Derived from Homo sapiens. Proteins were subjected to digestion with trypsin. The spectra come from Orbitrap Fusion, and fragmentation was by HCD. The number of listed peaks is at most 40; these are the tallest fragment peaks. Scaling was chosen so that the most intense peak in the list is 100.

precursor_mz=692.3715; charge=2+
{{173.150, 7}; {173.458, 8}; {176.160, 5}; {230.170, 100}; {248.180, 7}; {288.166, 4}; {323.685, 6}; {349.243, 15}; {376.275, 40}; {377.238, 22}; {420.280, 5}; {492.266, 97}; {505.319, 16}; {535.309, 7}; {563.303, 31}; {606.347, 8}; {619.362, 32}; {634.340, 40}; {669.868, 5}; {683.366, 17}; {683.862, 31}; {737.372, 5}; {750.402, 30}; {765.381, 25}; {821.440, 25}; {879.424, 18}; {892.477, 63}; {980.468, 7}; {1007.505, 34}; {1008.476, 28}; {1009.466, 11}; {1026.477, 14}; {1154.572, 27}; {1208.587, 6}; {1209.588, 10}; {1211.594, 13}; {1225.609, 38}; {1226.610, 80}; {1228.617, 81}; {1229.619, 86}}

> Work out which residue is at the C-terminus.
Lysine (K).

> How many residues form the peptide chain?
Residue count: 8.

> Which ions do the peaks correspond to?
230.170: intact tag; 492.266: b2; 892.477: y6; 634.340: b4; 376.275: y1; 1007.505: y7; 619.362: y3; 563.303: b3; 683.862: precursor-NH3^2+; 750.402: y4; 821.440: y5; 765.381: b5; 377.238: b1; 879.424: b6; 683.366: precursor-H2O^2+; 505.319: y2; 349.243: a1; 606.347: a4; 535.309: a3

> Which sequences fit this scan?
(tmt)-FDAAMNEK(tmt) [almost certain, 99%]

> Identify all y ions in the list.
y1, y2, y3, y4, y5, y6 and y7.

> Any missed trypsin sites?
Missed sites: 0.